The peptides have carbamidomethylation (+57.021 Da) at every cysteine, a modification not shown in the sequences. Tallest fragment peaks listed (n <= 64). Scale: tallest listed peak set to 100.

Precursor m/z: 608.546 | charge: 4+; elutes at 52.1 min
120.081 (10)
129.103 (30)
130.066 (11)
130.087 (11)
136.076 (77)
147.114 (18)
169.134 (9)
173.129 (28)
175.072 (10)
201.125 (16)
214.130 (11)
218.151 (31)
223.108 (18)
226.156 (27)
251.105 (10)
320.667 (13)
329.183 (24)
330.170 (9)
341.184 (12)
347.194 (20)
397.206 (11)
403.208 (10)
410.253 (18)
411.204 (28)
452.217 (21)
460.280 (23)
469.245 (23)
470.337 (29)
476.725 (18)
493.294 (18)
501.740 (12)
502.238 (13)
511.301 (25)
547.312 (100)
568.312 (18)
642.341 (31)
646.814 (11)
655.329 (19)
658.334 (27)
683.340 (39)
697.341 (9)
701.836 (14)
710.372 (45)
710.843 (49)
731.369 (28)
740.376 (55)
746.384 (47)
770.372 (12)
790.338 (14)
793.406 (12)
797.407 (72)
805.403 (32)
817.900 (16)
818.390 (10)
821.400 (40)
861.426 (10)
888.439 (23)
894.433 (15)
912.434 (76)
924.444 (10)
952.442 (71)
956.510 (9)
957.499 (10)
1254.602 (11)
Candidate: GRPVTM(+15.99)YMPKDQVDSYSLEAK (prob. 55%); GRPVTMYM(+15.99)PKDQVDSYSLEAK (prob. 40%)
Protein match: Echinoderm microtubule-associated protein-like 1 (Eml1, Q05BC3) | Residues: 192-212
Peak annotations (first sequence): {"129.103": "y1-H2O", "130.087": "y1-NH3", "136.076": "immonium Y", "147.114": "y1", "201.125": "y2-NH3", "214.130": "b2", "218.151": "y2", "223.108": "SY-CO internal", "226.156": "PK internal", "251.105": "SY internal", "320.667": "b6-H2O++", "329.183": "y3-H2O", "330.170": "y3-NH3", "341.184": "PKD internal", "347.194": "y3", "410.253": "b4", "411.204": "b7++", "460.280": "y4", "469.245": "PKDQ internal", "476.725": "b8++", "493.294": "b5-H2O", "511.301": "b5", "547.312": "y5", "568.312": "PKDQV internal", "646.814": "b11++", "658.334": "b6", "683.340": "y12-NH3++", "701.836": "b12-H2O++", "710.372": "y6", "710.843": "b12++", "731.369": "y13-H2O++", "740.376": "y13++", "793.406": "a7", "797.407": "y7", "821.400": "b7", "888.439": "b8-CH4SO", "894.433": "y8-H2O", "912.434": "y8", "924.444": "a8", "952.442": "b8", "1254.602": "y11"}

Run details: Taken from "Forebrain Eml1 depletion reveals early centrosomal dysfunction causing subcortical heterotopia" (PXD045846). Sample from Mus musculus. The sample: strain: Neuro2A; material: cells; genotype: BioID-EML1 wild type; treatment: biotin; dose: 0.05 mM; extract: streptavidin pull-down of biotinylated proteins. The proteins underwent trypsin digestion. The peptide ions were fragmented by HCD; the mass spectrometer was Q Exactive.